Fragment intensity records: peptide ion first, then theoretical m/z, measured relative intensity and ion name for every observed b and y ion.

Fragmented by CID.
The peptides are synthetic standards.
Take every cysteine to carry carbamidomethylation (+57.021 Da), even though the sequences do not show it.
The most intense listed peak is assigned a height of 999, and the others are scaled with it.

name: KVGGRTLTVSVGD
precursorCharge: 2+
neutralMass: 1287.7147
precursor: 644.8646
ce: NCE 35
peak_mz,abundance,ion
1160.627,217,y12
1155.684,3,b12
1098.663,38,b11
1061.559,280,y11
1004.537,21,y10
999.595,84,b10
947.516,18,y9
912.562,451,b9
813.494,45,b8
791.415,17,y8
712.446,117,b7
690.367,26,y7
599.362,89,b6
578.346,408,b12^2
577.283,192,y6
549.835,999,b11^2
531.283,52,y11^2
502.772,30,y10^2
500.301,278,b10^2
498.315,90,b5
476.235,71,y5
474.261,57,y9^2
456.785,179,b9^2
407.251,14,b8^2
377.167,82,y4
342.214,25,b4
300.185,11,b6^2
290.135,42,y3
285.192,20,b3
228.171,17,b2
191.066,10,y2

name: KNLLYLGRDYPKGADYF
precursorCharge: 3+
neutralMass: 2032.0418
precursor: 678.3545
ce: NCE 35
peak_mz,abundance,ion
1677.827,1,y14
1589.880,1,b14
1564.743,4,y13
1461.821,1,b12
1401.680,7,y12
1333.726,13,b11
1288.596,9,y11
1236.674,34,b10
1231.574,1,y10
1075.473,13,y9
1073.610,19,b9
960.446,66,y8
958.583,54,b8
952.981,999,y16^2
934.489,149,b16^2
895.959,282,y15^2
852.957,219,b15^2
839.417,217,y14^2
802.482,3,b7
797.383,66,y7
795.444,99,b14^2
782.875,177,y13^2
759.925,25,b13^2
745.461,15,b6
731.414,94,b12^2
701.344,57,y12^2
700.330,22,y6
667.367,83,b11^2
644.801,33,y11^2
632.377,79,b5
618.840,62,b10^2
616.291,7,y10^2
572.235,11,y5
538.240,13,y9^2
537.309,74,b9^2
515.214,4,y4
480.727,5,y8^2
479.795,15,b8^2
469.313,31,b4
444.177,2,y3
399.195,2,y7^2
373.234,1,b6^2
356.229,11,b3
329.150,53,y2
243.145,8,b2

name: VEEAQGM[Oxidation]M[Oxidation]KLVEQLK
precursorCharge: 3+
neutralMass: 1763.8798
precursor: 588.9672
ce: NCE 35
peak_mz,abundance,ion
1248.596,1,b11
1208.638,2,y10
1149.528,1,b10
1036.444,2,b9
1004.581,2,y8
908.349,5,b8
857.545,1,y7
833.413,159,y14^2
809.894,8,b14^2
768.892,999,y13^2
761.313,21,b7
753.352,9,b13^2
729.451,22,y6
704.370,184,y12^2
689.323,9,b12^2
668.852,98,y11^2
624.802,20,b11^2
616.366,43,y5
614.278,3,b6
604.823,141,y10^2
575.268,35,b10^2
557.257,34,b5
517.298,34,y4
502.794,21,y8^2
429.276,21,y7^2
429.198,21,b4
388.255,7,y3
365.229,2,y6^2
358.161,23,b3
308.687,2,y5^2
260.197,4,y2
259.153,5,y4^2
229.118,93,b2
194.631,1,y3^2

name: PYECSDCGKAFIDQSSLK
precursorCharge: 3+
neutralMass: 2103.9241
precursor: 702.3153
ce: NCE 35
peak_mz,abundance,ion
1428.592,3,b12
1353.683,13,y12
1193.652,31,y11
1168.440,21,b10
1136.631,5,y10
1097.403,28,b9
1008.536,163,y9
1004.443,325,y17^2
979.917,32,b17^2
969.308,50,b8
937.499,223,y8
923.375,999,b16^2
922.911,999,y16^2
879.859,77,b15^2
858.390,347,y15^2
836.343,32,b14^2
790.430,225,y7
772.313,130,b13^2
752.256,121,b6
677.346,474,y6
677.345,474,y12^2
658.258,310,b11^2
597.330,126,y11^2
584.724,70,b10^2
568.819,81,y10^2
562.320,132,y5
550.197,32,b4
549.205,42,b9^2
469.253,54,y8^2
434.261,46,y4
395.719,20,y7^2
390.166,93,b3
347.229,82,y3
339.177,58,y6^2
261.123,109,b2
260.197,33,y2